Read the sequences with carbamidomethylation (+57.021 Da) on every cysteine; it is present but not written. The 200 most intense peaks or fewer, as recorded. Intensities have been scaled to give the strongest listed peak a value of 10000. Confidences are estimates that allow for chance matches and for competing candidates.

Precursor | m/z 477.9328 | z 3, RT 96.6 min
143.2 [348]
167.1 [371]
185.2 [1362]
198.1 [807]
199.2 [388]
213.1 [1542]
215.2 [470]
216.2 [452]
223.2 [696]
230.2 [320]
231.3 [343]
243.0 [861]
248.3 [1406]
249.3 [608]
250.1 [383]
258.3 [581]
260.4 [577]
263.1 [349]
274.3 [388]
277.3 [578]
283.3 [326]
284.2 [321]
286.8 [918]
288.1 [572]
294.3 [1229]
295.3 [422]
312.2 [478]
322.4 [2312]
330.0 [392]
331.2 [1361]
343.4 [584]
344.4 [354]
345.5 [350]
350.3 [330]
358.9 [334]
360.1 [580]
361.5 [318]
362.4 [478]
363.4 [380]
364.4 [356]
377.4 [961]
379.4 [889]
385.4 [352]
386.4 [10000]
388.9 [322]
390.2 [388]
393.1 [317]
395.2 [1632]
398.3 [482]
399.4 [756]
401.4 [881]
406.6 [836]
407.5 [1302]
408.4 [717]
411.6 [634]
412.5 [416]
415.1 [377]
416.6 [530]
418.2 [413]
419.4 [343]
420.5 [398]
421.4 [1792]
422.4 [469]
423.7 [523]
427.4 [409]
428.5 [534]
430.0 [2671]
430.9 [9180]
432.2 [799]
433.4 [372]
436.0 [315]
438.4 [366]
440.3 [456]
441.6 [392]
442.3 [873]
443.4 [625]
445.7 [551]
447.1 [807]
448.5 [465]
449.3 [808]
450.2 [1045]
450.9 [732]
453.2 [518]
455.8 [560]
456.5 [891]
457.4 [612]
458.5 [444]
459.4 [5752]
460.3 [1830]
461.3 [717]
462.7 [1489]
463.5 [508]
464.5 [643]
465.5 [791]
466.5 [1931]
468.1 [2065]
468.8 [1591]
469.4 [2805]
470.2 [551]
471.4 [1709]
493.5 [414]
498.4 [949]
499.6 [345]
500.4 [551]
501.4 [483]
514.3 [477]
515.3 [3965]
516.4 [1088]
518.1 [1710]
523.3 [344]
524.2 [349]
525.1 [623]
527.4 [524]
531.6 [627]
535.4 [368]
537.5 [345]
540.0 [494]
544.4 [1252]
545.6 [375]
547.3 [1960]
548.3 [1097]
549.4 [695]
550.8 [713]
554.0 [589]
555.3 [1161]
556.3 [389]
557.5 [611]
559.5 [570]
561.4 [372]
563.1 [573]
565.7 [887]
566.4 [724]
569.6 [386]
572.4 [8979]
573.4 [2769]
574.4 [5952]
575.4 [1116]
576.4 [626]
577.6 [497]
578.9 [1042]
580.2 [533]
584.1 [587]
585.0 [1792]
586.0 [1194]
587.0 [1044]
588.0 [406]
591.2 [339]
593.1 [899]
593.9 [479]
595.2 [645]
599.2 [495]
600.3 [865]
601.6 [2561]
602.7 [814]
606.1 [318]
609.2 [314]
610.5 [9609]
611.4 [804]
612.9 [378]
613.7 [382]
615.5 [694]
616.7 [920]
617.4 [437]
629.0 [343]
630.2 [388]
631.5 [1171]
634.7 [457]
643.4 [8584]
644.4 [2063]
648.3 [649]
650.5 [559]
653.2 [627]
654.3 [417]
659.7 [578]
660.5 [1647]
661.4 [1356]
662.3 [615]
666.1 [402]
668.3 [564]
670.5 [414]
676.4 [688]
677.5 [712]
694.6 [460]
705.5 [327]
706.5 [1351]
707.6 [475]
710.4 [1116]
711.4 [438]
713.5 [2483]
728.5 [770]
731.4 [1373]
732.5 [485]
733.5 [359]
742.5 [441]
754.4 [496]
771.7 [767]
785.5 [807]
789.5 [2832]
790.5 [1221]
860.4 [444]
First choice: LVFDVSQAGPGTLK
Probability: 90%
Next best: none found
Formula: C65H106N16O20
Theoretical neutral mass: 1430.7769 Da
Bonds covered: 6 of 13
Measured neutral mass: 1430.777 Da
Order taken from the database: L1-V2, F3-V5, P10-K14
Fragment ions: a2 185.2, b2 213.1, y7 2+ 322.4, y8 2+ 386.4, b7 2+ 395.2, y9 2+ 430.0, b8 2+ 430.9, b9 2+ 459.4, y5 515.3, y5 13C 516.4, y6 572.4, y6 13C 573.4, b5 574.4, b5 13C 575.4, y12 2+ 610.5, y7 or b13 2+ 643.4, b7 789.5, b7 13C 790.5

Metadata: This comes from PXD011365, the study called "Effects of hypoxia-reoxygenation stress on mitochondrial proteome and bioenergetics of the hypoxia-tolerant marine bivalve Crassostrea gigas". This sample is of Magallana gigas origin. Experimental condition: material: gill mitochondria; extract: phosphoprotein-enriched mitochondrial proteins. The digesting enzyme was trypsin. Fragmented using CID. Fragment tolerance: 0.5 m/z.